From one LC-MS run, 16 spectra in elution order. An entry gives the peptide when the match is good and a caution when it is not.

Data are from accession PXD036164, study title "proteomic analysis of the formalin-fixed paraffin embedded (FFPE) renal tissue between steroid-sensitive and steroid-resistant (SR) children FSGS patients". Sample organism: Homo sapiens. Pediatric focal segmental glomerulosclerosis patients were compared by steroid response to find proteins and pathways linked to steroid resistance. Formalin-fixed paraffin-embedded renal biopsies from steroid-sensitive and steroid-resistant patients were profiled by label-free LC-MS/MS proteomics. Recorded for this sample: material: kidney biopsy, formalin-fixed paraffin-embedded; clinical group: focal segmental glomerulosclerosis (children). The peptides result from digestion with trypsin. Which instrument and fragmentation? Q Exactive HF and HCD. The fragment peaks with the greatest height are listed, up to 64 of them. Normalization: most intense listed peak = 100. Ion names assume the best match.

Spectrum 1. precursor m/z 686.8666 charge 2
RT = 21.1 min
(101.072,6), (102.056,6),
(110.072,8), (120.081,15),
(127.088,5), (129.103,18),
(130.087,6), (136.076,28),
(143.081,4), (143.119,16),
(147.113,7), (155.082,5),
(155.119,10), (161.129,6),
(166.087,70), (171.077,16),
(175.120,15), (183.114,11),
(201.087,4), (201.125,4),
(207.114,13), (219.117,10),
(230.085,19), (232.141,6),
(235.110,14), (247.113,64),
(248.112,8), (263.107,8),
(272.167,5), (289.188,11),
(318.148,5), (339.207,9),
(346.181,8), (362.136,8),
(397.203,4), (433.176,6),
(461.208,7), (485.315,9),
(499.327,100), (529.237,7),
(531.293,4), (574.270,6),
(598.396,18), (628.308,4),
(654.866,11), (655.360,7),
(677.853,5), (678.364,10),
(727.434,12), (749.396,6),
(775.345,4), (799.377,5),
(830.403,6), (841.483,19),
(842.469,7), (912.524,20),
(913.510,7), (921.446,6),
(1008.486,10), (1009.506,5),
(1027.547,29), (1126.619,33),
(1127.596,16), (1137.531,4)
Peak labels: none made
Peptide call: no reliable match

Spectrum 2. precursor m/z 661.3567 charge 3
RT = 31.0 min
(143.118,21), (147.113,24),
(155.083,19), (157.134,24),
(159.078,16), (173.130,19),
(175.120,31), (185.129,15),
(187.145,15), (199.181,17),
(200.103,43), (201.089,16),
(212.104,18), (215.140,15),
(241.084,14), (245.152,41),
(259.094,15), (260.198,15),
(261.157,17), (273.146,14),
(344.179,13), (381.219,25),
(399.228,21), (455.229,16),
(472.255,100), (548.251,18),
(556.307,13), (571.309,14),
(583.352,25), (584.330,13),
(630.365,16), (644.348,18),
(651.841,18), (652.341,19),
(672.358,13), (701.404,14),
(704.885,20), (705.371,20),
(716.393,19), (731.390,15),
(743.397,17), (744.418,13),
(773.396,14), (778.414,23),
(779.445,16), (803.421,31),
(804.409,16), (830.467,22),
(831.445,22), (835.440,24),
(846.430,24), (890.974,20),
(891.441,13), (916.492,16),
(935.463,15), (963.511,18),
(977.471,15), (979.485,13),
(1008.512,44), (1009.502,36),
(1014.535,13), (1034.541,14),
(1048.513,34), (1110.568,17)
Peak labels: 175.12 (y_1 +R), 716.39 (y_6), 803.42 (y_7 +S), 916.49 (y_8 +L), 1110.57 (y_9 +H(cam)), 704.89 (y_12++ +GLQ), 778.41 (y_13++ +F), 835.44 (y_14++ +N), 185.13 (b_2 +IA), 744.42 (b_7), 1048.51 (b_9-H2O), 157.13 (a_2)
Peptide call: IAQNFGLQH(cam)LSSGHFLR (0.75)

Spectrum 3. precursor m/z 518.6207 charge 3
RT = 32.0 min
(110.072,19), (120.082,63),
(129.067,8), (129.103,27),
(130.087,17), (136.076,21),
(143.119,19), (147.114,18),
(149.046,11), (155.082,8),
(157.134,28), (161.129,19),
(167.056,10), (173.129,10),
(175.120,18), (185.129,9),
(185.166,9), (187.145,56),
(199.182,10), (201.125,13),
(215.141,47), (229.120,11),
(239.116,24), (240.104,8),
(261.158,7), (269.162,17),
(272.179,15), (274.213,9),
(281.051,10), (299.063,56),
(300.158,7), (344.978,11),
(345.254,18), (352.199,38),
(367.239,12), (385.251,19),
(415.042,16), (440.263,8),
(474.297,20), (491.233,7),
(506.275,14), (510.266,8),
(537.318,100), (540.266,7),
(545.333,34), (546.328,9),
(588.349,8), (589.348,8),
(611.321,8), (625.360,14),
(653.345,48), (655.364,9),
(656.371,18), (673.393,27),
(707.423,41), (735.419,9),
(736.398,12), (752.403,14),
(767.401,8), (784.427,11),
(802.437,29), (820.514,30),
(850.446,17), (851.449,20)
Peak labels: none made
Peptide call: no reliable match

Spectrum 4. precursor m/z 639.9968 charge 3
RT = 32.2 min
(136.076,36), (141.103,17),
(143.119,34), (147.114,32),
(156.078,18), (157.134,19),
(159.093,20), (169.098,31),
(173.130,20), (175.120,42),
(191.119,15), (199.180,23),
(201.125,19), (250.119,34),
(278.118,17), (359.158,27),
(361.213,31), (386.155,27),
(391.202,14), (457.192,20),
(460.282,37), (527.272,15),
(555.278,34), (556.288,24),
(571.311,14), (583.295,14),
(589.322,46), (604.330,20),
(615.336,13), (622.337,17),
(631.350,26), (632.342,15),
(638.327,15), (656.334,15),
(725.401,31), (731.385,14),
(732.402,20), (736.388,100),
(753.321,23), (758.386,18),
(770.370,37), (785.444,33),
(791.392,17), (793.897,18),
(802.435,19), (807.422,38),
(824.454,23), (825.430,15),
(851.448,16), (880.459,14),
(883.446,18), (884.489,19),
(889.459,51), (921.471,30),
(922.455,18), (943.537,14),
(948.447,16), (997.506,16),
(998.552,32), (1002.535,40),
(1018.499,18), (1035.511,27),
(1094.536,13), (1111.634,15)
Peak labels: 147.11 (y_1 +K), 361.21 (y_3 +AE(me)), 460.28 (y_4 +V), 589.32 (y_5 +E), 736.39 (y_6 +F), 807.42 (y_7 +A), 921.47 (y_8 +N), 1035.51 (y_9 +N), 359.16 (b_3 +KDD), 555.28 (b_5 +PV), 656.33 (b_6 +T), 770.37 (b_7 +N), 883.45 (b_8 +L), 997.51 (b_9 +N), 571.31 (y_5-H2O), 1018.50 (y_9-NH3)
Peptide call: KDDPVTNLNNAFEVAE(me)K (0.85)

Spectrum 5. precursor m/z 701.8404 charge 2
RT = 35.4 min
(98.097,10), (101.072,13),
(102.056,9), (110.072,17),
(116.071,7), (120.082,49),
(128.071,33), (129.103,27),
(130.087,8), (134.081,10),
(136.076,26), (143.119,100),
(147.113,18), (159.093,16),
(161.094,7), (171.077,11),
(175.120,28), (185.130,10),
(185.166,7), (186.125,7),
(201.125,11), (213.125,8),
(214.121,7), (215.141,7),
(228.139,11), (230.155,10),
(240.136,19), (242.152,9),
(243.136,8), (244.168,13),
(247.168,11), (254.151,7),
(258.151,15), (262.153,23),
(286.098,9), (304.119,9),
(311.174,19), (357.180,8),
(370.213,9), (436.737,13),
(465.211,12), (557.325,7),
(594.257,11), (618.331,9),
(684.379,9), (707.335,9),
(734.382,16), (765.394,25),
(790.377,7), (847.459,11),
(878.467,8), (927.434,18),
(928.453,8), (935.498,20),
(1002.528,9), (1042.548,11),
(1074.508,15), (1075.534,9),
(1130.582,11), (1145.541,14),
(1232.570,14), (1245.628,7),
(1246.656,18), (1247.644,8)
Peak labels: 147.11 (y_1 +K), 465.21 (y_4 +C(cam)SA), 594.26 (y_5 +E), 707.34 (y_6 +L), 927.43 (y_8 +GY), 1074.51 (y_9 +F), 1145.54 (y_10 +A), 1232.57 (y_11 +S), 258.15 (b_2 +(cam)-IS), 129.10 (y_1-H2O), 130.09 (y_1-NH3), 201.13 (y_2-NH3), 240.14 (b_2-H2O), 311.17 (b_3-H2O), 143.12 (a_1), 230.16 (a_2), 102.06 (imm. E), 120.08 (imm. F), 136.08 (imm. Y)
Peptide call: (cam)-ISAFGYLEC(cam)SAK (0.80)

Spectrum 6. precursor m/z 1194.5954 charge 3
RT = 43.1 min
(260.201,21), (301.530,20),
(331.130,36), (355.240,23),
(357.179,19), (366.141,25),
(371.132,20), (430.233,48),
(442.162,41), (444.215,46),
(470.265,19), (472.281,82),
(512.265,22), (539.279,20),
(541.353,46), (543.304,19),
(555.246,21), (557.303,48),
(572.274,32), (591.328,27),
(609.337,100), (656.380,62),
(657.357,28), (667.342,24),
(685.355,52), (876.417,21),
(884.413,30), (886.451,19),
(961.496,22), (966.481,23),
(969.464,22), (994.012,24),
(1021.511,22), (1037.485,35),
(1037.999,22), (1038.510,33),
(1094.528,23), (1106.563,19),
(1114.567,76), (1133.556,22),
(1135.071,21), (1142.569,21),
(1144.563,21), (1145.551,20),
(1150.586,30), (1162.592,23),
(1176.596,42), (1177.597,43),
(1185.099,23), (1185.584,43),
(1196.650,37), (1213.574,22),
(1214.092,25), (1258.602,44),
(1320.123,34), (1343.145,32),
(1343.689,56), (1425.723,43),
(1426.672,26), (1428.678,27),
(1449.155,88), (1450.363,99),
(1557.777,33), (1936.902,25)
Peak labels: 260.20 (y_2 +IK), 472.28 (y_4 +PD), 609.34 (y_5 +H), 884.41 (y_7 +C(cam)D), 1144.56 (y_9 +FI), 1258.60 (y_10 +N), 1428.68 (y_12 +AV), 1557.78 (y_13 +E), 876.42 (y_14++ +H(cam)), 1936.90 (y_16 +GQ), 1037.49 (y_17++ +H), 1150.59 (y_19++ +II), 1343.15 (y_23++), 355.24 (b_3 +LLQ), 470.27 (b_4 +D), 557.30 (b_5 +S), 685.36 (b_7 +GA), 1162.59 (b_22++), 591.33 (y_5-H2O), 539.28 (b_5-H2O), 667.34 (b_7-H2O), 657.36 (a_7), 357.18 (internal LQD), 444.22 (internal LQDS)
Peptide call: LLQDSGAPDGTLNIIHGQH(cam)EAVNFIC(cam)DHPDIK (0.35)

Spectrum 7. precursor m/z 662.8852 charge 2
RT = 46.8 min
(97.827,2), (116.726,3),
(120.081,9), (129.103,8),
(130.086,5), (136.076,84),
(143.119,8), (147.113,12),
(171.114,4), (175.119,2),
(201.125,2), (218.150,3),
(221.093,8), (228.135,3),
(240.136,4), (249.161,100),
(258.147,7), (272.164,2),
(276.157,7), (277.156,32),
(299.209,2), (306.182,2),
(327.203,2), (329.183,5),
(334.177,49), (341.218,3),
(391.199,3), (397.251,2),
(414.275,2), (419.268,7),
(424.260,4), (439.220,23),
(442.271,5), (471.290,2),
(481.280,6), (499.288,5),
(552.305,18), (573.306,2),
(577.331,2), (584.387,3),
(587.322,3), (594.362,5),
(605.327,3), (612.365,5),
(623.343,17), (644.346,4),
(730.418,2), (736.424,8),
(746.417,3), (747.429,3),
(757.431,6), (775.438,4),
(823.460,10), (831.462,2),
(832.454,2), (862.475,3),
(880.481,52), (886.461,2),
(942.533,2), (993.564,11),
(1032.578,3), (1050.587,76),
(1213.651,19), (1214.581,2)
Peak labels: none made
Peptide call: no reliable match

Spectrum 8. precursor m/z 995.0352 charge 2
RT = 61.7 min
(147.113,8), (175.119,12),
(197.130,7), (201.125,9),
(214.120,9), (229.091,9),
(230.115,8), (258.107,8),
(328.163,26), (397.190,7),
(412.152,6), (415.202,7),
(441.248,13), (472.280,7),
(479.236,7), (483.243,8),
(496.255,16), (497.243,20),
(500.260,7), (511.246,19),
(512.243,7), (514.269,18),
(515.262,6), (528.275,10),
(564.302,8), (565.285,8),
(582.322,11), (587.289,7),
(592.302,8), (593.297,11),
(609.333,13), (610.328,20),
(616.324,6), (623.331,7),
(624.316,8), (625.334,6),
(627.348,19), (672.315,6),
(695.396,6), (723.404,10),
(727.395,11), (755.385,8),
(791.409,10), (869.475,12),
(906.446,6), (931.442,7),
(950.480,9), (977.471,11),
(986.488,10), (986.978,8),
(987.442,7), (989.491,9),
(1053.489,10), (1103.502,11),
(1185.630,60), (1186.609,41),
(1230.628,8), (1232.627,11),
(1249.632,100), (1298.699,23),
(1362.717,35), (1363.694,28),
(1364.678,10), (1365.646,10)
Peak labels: none made
Peptide call: none found

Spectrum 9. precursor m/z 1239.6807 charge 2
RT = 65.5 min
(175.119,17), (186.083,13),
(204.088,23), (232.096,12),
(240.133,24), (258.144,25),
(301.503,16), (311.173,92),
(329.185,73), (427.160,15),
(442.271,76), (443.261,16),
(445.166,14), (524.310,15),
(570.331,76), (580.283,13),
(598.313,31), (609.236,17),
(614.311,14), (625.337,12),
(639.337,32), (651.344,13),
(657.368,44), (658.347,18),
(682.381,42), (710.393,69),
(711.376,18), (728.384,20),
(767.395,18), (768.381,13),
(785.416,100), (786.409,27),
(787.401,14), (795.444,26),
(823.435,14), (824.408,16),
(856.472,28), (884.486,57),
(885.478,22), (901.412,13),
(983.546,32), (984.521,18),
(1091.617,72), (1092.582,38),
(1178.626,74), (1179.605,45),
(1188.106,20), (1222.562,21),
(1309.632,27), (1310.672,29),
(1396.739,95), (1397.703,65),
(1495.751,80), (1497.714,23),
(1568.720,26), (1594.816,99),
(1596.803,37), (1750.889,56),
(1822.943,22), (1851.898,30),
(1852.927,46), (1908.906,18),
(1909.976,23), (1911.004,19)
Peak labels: 524.31 (y_4), 682.38 (y_6 +GT), 1091.62 (y_10), 1178.63 (y_11 +S), 1396.74 (y_13 +SM), 258.14 (b_2 +(cam)-IS), 329.19 (b_3 +A), 442.27 (b_4 +L), 570.33 (b_5 +Q), 657.37 (b_6 +S), 728.38 (b_7 +A), 785.42 (b_8 +G), 884.49 (b_9 +V), 983.55 (b_10 +V), 240.13 (b_2-H2O), 311.17 (b_3-H2O), 639.34 (b_6-H2O), 710.39 (b_7-H2O), 711.38 (b_7-NH3), 767.40 (b_8-H2O), 768.38 (b_8-NH3)
Peptide call: (cam)-ISALQSAGVVVSMSPAQLGTTIYK (0.75)

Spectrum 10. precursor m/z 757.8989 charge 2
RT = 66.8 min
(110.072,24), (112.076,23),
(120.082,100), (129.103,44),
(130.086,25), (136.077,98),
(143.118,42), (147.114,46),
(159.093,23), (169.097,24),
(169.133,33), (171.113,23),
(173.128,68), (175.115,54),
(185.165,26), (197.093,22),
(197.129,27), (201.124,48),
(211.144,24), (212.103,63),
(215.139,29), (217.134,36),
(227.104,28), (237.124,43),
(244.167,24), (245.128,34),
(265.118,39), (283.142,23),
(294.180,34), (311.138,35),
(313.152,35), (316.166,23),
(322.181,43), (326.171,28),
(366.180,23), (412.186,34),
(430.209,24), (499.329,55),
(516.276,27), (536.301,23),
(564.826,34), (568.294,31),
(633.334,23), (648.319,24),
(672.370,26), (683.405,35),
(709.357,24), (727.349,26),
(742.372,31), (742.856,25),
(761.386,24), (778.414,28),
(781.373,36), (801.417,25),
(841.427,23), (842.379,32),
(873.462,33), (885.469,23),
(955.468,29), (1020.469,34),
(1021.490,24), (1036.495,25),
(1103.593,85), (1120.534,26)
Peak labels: 147.11 (y_1 +K), 294.18 (y_2 +F), 536.30 (y_4 +IE), 1103.59 (y_9), 197.09 (b_2 +(fo)-AP), 311.14 (b_3 +N), 412.19 (b_4 +T), 129.10 (y_1-H2O), 130.09 (y_1-NH3), 648.32 (y_5-NH3), 169.10 (a_2), 283.14 (a_3), 313.15 (internal PNT), 326.17 (internal PDI), 120.08 (imm. F)
Peptide call: (fo)-APNTPDILEIEFK (0.85)

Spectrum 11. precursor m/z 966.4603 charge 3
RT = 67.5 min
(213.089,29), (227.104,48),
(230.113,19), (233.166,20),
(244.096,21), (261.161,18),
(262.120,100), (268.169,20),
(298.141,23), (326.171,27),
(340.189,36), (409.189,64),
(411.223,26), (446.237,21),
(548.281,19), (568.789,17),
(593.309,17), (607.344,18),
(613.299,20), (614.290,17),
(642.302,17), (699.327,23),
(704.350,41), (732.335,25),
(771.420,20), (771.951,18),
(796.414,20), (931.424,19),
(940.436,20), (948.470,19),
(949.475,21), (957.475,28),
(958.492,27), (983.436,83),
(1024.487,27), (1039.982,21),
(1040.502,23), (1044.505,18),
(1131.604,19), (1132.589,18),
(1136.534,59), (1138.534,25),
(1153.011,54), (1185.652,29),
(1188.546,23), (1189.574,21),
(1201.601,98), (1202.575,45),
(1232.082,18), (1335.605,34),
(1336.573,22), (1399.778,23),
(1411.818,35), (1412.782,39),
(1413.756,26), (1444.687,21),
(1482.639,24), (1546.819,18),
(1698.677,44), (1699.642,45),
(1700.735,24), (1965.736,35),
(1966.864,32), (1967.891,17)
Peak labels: 642.30 (y_5), 699.33 (y_6 +G), 931.42 (y_8 +TM), 1482.64 (y_13), 1698.68 (y_15 +SE), 983.44 (y_18++ +PAV), 1039.98 (y_19++ +L), 1153.01 (y_21++ +PE), 1188.55 (y_22++ +A), 262.12 (b_2 +FN), 409.19 (b_3 +F), 593.31 (b_5 +LA), 268.17 (internal PAV), 298.14 (internal APE), 340.19 (internal PEL), 411.22 (internal LAPE), 607.34 (internal PELPAV)
Peptide call: FNFLAPELPAVSEFSTSETMGH(cam)SADR (0.35)

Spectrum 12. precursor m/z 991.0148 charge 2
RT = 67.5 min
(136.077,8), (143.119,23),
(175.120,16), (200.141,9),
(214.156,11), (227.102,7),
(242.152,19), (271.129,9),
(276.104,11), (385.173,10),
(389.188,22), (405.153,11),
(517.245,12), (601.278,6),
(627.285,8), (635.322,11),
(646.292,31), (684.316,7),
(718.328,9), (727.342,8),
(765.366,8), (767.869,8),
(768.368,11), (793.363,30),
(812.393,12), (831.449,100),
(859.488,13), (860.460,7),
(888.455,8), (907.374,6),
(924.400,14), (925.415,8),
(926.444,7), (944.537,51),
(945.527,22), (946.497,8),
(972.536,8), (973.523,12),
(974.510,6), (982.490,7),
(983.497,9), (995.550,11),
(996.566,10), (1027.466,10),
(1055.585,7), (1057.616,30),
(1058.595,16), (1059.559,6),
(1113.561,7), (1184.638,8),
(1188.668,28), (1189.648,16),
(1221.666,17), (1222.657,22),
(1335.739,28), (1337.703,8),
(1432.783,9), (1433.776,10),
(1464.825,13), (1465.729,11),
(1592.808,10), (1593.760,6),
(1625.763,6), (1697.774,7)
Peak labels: 175.12 (y_1 +R), 635.32 (y_6), 831.45 (y_8 +PV), 944.54 (y_9 +L), 1057.62 (y_10 +I), 1188.67 (y_11 +M), 1335.74 (y_12 +F), 1592.81 (y_14 +QE), 242.15 (b_2 +(cam)-LA), 389.19 (b_3 +M(ox)), 517.25 (b_4 +Q), 646.29 (b_5 +E), 793.36 (b_6 +F), 924.40 (b_7 +M), 907.37 (b_7-NH3), 143.12 (a_1), 214.16 (a_2), 765.37 (a_6), 982.49 (p-NH3++), 276.10 (internal M(ox)Q)
Peptide call: (cam)-LAM(ox)QEFMILPVGAANFR (0.75)

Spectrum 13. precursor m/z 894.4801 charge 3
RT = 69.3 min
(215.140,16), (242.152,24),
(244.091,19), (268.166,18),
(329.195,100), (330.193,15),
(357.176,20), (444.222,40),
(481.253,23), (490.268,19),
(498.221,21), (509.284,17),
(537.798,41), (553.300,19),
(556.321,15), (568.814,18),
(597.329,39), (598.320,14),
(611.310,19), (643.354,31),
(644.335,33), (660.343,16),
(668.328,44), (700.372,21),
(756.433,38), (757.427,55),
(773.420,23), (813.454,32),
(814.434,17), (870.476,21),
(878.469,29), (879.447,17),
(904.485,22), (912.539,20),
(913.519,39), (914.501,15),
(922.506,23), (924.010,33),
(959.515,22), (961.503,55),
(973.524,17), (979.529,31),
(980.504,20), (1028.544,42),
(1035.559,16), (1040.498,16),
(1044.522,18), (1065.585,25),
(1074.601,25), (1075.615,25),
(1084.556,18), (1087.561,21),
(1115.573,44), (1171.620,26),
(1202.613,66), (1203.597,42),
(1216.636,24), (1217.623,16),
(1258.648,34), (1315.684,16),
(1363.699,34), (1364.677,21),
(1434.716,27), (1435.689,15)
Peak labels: 329.20 (y_3 +GPR), 643.35 (y_6 +TVN), 756.43 (y_7 +L), 268.17 (b_2 +(cam)-IP), 553.30 (b_5 +ADV), 668.33 (b_6 +D), 878.47 (b_8 +PL), 961.50 (b_9-H2O), 498.22 (internal PADVD)
Peptide call: (cam)-IPADVDPLTITSSLSSDGVLTVNGPR (0.40)

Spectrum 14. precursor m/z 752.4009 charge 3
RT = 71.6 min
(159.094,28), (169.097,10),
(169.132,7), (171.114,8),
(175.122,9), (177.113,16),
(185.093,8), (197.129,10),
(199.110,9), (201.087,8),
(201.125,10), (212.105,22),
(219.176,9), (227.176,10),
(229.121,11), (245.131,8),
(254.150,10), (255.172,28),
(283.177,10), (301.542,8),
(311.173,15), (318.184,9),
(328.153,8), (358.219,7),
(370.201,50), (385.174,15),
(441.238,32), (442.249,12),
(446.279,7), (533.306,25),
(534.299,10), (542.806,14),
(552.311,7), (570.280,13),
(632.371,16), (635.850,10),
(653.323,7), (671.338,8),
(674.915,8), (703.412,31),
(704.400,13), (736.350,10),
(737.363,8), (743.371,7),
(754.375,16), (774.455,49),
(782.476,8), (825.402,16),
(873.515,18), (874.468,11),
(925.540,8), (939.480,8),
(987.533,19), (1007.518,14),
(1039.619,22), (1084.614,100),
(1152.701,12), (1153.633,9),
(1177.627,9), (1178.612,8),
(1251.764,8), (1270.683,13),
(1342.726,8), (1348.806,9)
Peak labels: 175.12 (y_1 +R), 446.28 (y_4 +ITG), 533.31 (y_5 +S), 632.37 (y_6 +V), 703.41 (y_7 +A), 774.46 (y_8 +A), 873.52 (y_9 +V), 1084.61 (y_11 +PN), 542.81 (y_11++), 1270.68 (y_12 +W), 635.85 (y_12++), 255.17 (b_2 +(fo)-LI), 370.20 (b_3 +D), 441.24 (b_4 +A), 570.28 (b_5 +E), 534.30 (y_11-NH3++), 653.32 (b_6-H2O), 754.38 (b_7-H2O), 825.40 (b_8-H2O), 227.18 (a_2), 171.11 (internal VA), 201.09 (internal AE), 201.13 (internal SI), 212.11 (internal PN), 229.12 (internal ID), 311.17 (internal PNV), 159.09 (imm. W)
Peptide call: (fo)-LIDAETTAAAWPNVAAVSITGR (0.90)

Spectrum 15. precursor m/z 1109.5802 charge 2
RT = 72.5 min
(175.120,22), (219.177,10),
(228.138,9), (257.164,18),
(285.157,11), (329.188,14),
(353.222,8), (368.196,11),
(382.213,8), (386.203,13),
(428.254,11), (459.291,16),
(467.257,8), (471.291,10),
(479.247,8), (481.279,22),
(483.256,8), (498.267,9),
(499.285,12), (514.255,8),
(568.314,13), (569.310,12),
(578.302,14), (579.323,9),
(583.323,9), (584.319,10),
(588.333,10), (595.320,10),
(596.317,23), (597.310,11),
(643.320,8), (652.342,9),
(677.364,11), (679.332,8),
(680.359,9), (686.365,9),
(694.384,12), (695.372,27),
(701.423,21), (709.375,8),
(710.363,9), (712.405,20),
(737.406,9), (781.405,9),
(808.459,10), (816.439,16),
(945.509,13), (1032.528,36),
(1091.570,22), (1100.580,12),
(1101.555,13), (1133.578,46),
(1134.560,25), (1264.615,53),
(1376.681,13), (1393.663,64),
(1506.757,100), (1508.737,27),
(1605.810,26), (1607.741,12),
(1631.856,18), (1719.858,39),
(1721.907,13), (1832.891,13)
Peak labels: 459.29 (y_4), 588.33 (y_5 +E), 701.42 (y_6 +L), 816.44 (y_7 +D), 945.51 (y_8 +E), 1032.53 (y_9 +S), 1133.58 (y_10 +T), 1264.62 (y_11 +M), 1393.66 (y_12 +E), 1506.76 (y_13 +L), 1605.81 (y_14 +V), 1719.86 (y_15 +N), 285.16 (b_4), 386.20 (b_5 +T), 499.29 (b_6 +L), 712.41 (b_8 +NV), 368.20 (b_5-H2O), 481.28 (b_6-H2O), 595.32 (b_7-H2O), 596.32 (b_7-NH3), 694.38 (b_8-H2O), 695.37 (b_8-NH3), 808.46 (b_9-NH3), 257.16 (a_4), 471.29 (a_6), 1100.58 (p-H2O++), 228.14 (internal LN), 428.25 (internal VTLN)
Peptide call: GAGVTLNVLEMTSEDLENALK(me) (0.45); alternatively GAGVTLNVLEMTSEDLE(me)NALK (0.35)

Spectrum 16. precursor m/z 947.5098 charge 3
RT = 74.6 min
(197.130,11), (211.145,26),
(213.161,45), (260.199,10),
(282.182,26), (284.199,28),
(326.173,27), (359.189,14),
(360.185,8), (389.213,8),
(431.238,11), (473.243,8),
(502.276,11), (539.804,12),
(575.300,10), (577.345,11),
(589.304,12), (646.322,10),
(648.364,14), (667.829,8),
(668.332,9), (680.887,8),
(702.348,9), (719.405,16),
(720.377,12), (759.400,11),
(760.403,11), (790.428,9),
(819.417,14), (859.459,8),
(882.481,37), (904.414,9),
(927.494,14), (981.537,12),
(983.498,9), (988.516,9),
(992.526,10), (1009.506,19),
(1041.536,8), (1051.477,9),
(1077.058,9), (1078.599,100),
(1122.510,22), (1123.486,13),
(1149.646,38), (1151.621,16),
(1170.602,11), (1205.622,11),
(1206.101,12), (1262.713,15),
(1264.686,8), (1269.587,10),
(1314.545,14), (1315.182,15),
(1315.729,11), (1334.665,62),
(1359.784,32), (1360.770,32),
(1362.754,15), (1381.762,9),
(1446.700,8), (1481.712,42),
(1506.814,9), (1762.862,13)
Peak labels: 260.20 (y_2 +LK), 577.35 (y_5 +SMV), 648.36 (y_6 +A), 719.41 (y_7 +A), 882.48 (y_8 +Y), 981.54 (y_9 +V), 1078.60 (y_10 +P), 539.80 (y_10++), 1149.65 (y_11 +A), 1262.71 (y_12 +I), 1359.78 (y_13 +P), 1506.81 (y_14 +F), 927.49 (y_17++ +PID(na)), 1041.54 (y_19++ +VE), 1077.06 (y_20++ +A), 1205.62 (y_23++ +ADA), 213.16 (b_2 +IV), 284.20 (b_3 +A), 759.40 (b_8), 1334.67 (b_13), 1481.71 (b_14 +F), 983.50 (y_18-NH3++), 197.13 (internal PV), 211.15 (internal PI), 282.18 (internal PIA), 326.17 (internal VEP)
Peptide call: IVAFADAAVEPIDFPIAPVYAASMVLK, carrying a sodium ion in place of a proton (+21.982 Da) at an undetermined site (0.90)